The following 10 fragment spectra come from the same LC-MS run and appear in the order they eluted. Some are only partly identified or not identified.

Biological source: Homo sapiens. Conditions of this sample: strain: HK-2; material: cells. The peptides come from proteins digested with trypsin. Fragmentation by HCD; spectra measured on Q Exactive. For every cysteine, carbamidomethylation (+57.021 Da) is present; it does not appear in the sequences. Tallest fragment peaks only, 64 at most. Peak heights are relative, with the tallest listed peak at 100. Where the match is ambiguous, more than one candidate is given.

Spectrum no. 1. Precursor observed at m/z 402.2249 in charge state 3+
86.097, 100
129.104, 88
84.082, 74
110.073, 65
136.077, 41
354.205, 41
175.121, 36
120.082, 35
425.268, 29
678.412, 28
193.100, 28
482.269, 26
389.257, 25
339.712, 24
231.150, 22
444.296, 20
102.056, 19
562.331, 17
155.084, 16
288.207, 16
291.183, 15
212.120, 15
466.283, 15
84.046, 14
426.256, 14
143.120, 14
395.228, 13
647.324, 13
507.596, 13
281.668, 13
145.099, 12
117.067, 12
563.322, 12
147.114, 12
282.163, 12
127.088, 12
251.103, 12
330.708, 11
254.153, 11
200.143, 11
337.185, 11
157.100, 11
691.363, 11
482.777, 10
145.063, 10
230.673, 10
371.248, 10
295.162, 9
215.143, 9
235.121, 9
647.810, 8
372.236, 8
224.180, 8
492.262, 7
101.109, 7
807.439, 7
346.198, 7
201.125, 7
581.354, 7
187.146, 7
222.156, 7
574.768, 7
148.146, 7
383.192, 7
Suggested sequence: SGPGVEPHGVLR
Estimated confidence: 0.99
Elemental formula: C52H85N17O16
Explained intensity: 39%
Bond coverage: 8 of 11
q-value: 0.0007
Taxon: Homo sapiens
Annotated peaks: [(84.046, "imm. E-H2O"), (86.097, "imm. L/I"), (102.056, "imm. E"), (110.073, "imm. H"), (117.067, "a2"), (145.063, "b2"), (175.121, "y1"), (254.153, "int. PGV"), (288.207, "y2"), (291.183, "y5++"), (339.712, "y6++"), (354.205, "y10+++"), (395.228, "y7-H2O++"), (444.296, "y4"), (482.269, "y9++"), (581.354, "y5"), (678.412, "y6"), (807.439, "y7")]

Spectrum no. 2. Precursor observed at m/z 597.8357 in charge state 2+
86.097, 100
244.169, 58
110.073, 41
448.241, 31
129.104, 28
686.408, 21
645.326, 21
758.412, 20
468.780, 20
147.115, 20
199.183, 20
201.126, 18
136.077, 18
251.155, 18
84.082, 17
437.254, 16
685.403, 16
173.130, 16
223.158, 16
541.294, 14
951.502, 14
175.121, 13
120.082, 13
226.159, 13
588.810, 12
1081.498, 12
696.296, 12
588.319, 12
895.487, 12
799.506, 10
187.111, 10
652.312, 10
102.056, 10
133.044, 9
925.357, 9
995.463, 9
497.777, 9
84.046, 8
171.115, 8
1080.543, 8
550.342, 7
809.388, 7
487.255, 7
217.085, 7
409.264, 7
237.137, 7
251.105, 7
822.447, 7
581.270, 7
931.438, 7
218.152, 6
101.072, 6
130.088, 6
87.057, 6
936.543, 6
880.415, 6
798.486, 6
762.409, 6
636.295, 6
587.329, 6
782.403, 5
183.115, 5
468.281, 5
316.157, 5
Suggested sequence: ISVHISNAEPK
Estimated confidence: 0.99
Elemental formula: C52H87N15O17
Explained intensity: 59%
Bond coverage: 7 of 10
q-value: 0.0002
Taxon: Homo sapiens
Annotated peaks: [(84.046, "imm. E-H2O"), (84.082, "imm. K-NH3"), (86.097, "imm. L/I"), (87.057, "imm. N"), (102.056, "imm. E"), (110.073, "imm. H"), (129.104, "y1-H2O"), (130.088, "y1-NH3"), (147.115, "y1"), (173.130, "a2"), (183.115, "b2-H2O"), (187.111, "int. SV"), (201.126, "b2"), (223.158, "int. HI-CO"), (226.159, "y2-H2O"), (237.137, "int. VH"), (244.169, "y2"), (251.155, "int. HI"), (437.254, "b4"), (448.241, "y8++"), (497.777, "y9++"), (541.294, "y10++"), (550.342, "b5"), (645.326, "y6"), (758.412, "y7"), (951.502, "b9")]

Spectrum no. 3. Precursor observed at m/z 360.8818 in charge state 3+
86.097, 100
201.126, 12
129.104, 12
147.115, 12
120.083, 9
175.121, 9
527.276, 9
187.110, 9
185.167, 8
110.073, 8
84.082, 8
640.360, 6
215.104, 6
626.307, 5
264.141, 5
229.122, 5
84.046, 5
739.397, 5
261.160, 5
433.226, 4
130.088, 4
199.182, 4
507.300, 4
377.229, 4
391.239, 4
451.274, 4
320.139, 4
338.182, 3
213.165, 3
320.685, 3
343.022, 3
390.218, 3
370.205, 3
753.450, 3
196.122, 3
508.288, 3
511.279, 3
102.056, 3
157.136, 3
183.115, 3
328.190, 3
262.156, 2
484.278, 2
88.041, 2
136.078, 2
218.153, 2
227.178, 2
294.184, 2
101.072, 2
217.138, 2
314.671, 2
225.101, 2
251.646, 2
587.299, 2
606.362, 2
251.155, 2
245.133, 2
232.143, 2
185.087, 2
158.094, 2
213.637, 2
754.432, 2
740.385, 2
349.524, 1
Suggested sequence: IDVLLHQSR
Estimated confidence: 0.99
Elemental formula: C47H81N15O14
Explained intensity: 59%
Bond coverage: 8 of 8
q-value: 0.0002
Taxon: Homo sapiens
Annotated peaks: [(84.046, "imm. Q-NH3"), (86.097, "imm. L/I"), (88.041, "imm. D"), (101.072, "imm. Q"), (110.073, "imm. H"), (158.094, "y1-NH3"), (175.121, "y1"), (187.110, "int. DV-CO"), (199.182, "int. LL-CO"), (201.126, "a2"), (215.104, "int. DV"), (227.178, "int. LL"), (229.122, "b2"), (251.155, "int. LH"), (262.156, "y2"), (264.141, "y4++"), (320.685, "y5++"), (328.190, "b3"), (377.229, "y6++"), (390.218, "y3"), (484.278, "y8++"), (527.276, "y4"), (640.360, "y5"), (753.450, "y6")]

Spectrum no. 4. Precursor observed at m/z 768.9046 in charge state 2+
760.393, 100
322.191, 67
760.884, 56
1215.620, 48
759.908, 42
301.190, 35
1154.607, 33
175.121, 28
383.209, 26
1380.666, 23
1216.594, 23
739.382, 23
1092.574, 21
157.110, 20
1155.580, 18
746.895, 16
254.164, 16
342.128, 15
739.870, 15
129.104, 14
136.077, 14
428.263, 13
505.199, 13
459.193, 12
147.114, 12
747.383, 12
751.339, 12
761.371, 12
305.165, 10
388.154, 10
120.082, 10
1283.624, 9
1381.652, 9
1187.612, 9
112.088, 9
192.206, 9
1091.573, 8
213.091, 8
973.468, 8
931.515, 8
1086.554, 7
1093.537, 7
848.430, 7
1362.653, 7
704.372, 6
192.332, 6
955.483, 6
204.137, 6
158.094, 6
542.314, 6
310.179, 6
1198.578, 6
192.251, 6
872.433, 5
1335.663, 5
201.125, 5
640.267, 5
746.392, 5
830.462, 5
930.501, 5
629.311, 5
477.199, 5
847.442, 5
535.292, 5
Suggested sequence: RPEPATGYTLEFR
Estimated confidence: 0.99
Elemental formula: C69H105N19O21
Explained intensity: 52%
Bond coverage: 8 of 12
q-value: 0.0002
Taxon: Homo sapiens
Annotated peaks: [(112.088, "imm. R-NH3"), (120.082, "imm. F"), (136.077, "imm. Y"), (157.110, "y1-H2O"), (158.094, "y1-NH3"), (175.121, "y1"), (254.164, "b2"), (305.165, "y2-NH3"), (322.191, "y2"), (383.209, "b3"), (759.908, "p-H2O++"), (760.393, "p-NH3++"), (872.433, "b8"), (955.483, "b9-H2O"), (973.468, "b9"), (1086.554, "b10"), (1154.607, "y10"), (1187.612, "a11"), (1198.578, "b11-NH3"), (1215.620, "b11"), (1283.624, "y11"), (1362.653, "b12"), (1380.666, "y12")]

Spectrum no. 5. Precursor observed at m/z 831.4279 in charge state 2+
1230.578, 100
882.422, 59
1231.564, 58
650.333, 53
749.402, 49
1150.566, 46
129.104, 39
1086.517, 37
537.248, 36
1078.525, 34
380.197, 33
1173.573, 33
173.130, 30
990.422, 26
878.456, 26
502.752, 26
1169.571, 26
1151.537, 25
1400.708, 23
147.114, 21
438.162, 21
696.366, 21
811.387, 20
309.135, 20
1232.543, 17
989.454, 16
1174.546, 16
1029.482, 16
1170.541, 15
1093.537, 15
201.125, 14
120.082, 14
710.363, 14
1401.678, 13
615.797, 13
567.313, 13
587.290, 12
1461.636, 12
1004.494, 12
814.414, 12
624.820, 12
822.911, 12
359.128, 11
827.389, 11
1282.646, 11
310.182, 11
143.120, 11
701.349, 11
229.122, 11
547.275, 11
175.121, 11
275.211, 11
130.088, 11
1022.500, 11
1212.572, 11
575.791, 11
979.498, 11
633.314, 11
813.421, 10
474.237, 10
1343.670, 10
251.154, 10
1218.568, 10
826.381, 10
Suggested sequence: LEHLSSLPTQMDYK
Estimated confidence: 0.75
Annotated peaks: [(129.104, "y1-H2O"), (130.088, "y1-NH3"), (147.114, "y1"), (310.182, "y2"), (380.197, "b3"), (633.314, "y11-NH3++"), (701.349, "y12-H2O++"), (710.363, "y12++"), (822.911, "p-NH3++"), (882.422, "y7"), (1151.537, "y10-H2O"), (1169.571, "y10"), (1282.646, "y11"), (1401.678, "y12-H2O")]

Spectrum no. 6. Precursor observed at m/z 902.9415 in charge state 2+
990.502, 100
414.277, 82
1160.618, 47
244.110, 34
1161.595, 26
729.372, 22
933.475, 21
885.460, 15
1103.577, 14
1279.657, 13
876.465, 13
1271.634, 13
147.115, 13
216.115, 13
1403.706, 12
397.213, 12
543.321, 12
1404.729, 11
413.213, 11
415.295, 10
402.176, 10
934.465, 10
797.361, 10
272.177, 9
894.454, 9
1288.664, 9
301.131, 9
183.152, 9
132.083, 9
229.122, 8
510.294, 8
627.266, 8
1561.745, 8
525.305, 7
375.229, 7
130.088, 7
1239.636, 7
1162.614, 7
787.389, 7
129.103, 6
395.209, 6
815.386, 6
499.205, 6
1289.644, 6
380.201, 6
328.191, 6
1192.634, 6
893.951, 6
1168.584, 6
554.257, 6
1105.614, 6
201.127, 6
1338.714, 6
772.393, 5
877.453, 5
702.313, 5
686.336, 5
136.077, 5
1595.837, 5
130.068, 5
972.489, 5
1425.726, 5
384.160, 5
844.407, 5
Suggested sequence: GWGTDQGIGGFGEEPGIK
Estimated confidence: 0.99
Elemental formula: C80H117N21O27
Explained intensity: 64%
Bond coverage: 13 of 17
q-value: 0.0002
Taxon: Homo sapiens
Annotated peaks: [(129.103, "y1-H2O"), (130.088, "y1-NH3"), (147.115, "y1"), (216.115, "a2"), (244.110, "b2"), (301.131, "b3"), (384.160, "b4-H2O"), (397.213, "int. EPGI"), (402.176, "b4"), (414.277, "y4"), (499.205, "b5-H2O"), (525.305, "y5-H2O"), (543.321, "y5"), (627.266, "b6-H2O"), (729.372, "y7"), (772.393, "y16-H2O++"), (797.361, "b8-H2O"), (815.386, "b8"), (876.465, "y8"), (933.475, "y9"), (972.489, "y10-H2O"), (990.502, "y10"), (1103.577, "y11"), (1160.618, "y12"), (1271.634, "y13-NH3"), (1288.664, "y13"), (1403.706, "y14"), (1561.745, "y16")]

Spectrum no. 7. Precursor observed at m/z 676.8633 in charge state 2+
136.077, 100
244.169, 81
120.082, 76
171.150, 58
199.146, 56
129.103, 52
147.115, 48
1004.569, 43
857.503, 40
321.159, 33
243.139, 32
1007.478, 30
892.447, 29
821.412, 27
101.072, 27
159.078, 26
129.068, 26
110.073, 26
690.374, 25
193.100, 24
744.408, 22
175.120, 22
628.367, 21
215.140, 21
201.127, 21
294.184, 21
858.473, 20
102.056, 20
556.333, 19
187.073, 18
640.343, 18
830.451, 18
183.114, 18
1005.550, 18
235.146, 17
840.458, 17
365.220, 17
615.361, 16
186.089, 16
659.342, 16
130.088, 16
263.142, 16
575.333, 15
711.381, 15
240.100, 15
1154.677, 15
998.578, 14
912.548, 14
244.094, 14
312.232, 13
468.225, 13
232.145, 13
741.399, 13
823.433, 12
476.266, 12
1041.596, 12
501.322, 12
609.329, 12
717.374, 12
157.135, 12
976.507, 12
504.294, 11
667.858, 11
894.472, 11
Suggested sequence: GAGYFLEHLAFK
Estimated confidence: 0.99
Elemental formula: C66H93N15O16
Explained intensity: 38%
Bond coverage: 9 of 11
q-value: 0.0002
Taxon: Homo sapiens
Annotated peaks: [(101.072, "a2"), (102.056, "imm. E"), (110.073, "imm. H"), (120.082, "imm. F"), (129.068, "b2"), (129.103, "y1-H2O"), (130.088, "y1-NH3"), (136.077, "imm. Y"), (147.115, "y1"), (186.089, "b3"), (294.184, "y2"), (365.220, "y3"), (615.361, "y5"), (667.858, "p-H2O++"), (744.408, "y6"), (840.458, "y7-NH3"), (857.503, "y7"), (1004.569, "y8")]

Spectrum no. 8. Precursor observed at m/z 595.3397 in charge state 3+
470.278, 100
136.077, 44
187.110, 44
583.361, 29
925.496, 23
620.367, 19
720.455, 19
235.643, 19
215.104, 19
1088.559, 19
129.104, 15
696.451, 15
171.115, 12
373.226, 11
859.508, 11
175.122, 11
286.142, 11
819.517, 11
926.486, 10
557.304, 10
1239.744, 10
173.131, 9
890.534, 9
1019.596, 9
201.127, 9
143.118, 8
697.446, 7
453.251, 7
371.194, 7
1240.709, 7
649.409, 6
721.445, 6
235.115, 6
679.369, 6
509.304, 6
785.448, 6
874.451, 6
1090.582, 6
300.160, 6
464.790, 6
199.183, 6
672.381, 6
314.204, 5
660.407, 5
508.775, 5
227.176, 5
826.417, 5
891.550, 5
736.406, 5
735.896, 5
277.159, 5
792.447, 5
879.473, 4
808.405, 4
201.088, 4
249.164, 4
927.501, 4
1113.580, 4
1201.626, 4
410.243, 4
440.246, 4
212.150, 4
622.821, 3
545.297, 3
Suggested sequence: SLIILMPHHVEPLER
Estimated confidence: 0.65
Annotated peaks: [(173.131, "a2"), (175.122, "y1"), (201.127, "b2"), (314.204, "b3"), (440.246, "y7++"), (508.775, "y8++"), (557.304, "y9++"), (622.821, "y10++"), (679.369, "y11++"), (735.896, "y12++"), (792.447, "y13++"), (879.473, "y7"), (1113.580, "y9")]

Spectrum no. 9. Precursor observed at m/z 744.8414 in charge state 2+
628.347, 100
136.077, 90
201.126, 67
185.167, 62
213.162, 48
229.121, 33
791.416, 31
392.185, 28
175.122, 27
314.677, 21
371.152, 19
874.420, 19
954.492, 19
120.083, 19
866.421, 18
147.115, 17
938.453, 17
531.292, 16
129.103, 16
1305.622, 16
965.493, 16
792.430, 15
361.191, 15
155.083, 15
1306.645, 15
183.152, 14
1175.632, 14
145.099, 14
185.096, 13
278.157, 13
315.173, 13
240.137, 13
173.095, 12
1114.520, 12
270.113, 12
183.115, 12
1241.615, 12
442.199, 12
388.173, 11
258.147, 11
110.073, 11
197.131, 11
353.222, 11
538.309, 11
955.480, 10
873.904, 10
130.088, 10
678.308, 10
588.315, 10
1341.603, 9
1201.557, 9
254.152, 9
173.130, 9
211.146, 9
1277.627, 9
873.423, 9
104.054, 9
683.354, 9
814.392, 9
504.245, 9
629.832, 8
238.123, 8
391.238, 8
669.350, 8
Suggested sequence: ATDSCGDLMFLMK
Estimated confidence: 0.99
Elemental formula: C62H101N15O21S3
Explained intensity: 17%
Bond coverage: 9 of 12
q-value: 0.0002
Taxon: Homo sapiens
Annotated peaks: [(104.054, "imm. M"), (120.083, "imm. F"), (129.103, "y1-H2O"), (130.088, "y1-NH3"), (145.099, "a2"), (147.115, "y1"), (155.083, "b2-H2O"), (173.095, "b2"), (270.113, "b3-H2O"), (278.157, "y2"), (391.238, "y3"), (538.309, "y4"), (669.350, "y5"), (954.492, "y8"), (1114.520, "y9"), (1201.557, "y10")]

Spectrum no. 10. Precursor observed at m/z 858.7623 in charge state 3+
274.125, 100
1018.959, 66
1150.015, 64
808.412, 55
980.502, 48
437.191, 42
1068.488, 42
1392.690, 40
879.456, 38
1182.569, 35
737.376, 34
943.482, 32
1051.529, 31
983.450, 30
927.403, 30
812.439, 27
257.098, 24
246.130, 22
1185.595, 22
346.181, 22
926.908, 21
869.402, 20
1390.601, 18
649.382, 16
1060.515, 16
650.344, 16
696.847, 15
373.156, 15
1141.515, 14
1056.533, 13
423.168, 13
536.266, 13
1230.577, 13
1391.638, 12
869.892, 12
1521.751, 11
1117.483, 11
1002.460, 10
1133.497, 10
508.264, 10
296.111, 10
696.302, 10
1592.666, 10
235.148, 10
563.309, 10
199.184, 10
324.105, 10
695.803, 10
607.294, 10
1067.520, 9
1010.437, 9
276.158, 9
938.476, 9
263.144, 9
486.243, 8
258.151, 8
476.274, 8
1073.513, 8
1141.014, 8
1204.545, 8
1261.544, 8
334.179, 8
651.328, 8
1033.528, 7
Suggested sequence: no reliable match